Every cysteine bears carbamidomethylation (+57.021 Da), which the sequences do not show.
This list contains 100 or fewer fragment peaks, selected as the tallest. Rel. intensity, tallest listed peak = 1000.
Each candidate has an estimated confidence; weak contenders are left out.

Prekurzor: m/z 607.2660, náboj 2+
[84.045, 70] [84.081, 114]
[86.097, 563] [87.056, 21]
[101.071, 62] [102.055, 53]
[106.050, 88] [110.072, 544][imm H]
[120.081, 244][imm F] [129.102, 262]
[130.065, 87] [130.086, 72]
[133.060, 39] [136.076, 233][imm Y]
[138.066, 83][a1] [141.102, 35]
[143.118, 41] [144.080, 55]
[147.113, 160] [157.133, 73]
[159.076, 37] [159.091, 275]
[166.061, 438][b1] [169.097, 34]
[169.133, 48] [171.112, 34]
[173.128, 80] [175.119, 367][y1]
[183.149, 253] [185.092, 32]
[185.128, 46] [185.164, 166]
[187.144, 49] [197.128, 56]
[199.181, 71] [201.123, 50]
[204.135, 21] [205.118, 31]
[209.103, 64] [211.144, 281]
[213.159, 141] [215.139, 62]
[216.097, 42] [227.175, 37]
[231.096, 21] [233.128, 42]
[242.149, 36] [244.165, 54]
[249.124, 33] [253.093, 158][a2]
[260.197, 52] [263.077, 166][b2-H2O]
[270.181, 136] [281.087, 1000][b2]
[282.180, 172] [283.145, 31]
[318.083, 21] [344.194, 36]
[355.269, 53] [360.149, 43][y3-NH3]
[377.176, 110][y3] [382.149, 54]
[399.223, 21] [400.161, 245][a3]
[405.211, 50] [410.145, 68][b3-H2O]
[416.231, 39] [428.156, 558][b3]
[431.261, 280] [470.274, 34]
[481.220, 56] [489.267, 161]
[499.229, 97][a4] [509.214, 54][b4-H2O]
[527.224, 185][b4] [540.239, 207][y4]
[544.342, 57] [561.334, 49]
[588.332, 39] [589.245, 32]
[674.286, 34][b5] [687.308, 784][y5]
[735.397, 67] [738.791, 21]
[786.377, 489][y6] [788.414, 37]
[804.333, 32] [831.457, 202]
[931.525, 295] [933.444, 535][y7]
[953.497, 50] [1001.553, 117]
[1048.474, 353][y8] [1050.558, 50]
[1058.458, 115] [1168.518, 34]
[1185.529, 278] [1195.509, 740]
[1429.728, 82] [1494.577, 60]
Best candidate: [+27.9949]-HDFVFYSDR, probability 90%
Modified residues: formylation on the N-terminus
Theoretical neutral mass: 1212.5200 Da
Precursor mass error: -2.1 ppm
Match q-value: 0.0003
Observed mass: 1212.517 Da
Residues the ladder does not order: S7-D8

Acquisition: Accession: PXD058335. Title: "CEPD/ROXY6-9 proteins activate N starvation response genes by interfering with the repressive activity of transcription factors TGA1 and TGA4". This sample is of Arabidopsis thaliana origin. Experimental condition: strain: Col-0; material: root; treatment: biotin 150 µM, 1 h; extract: streptavidin pull-down of biotinylated proteins. Proteins were subjected to digestion with trypsin. Measurements were performed with Q Exactive HF as the instrument. Note that fragments of known charge are reported as if singly charged.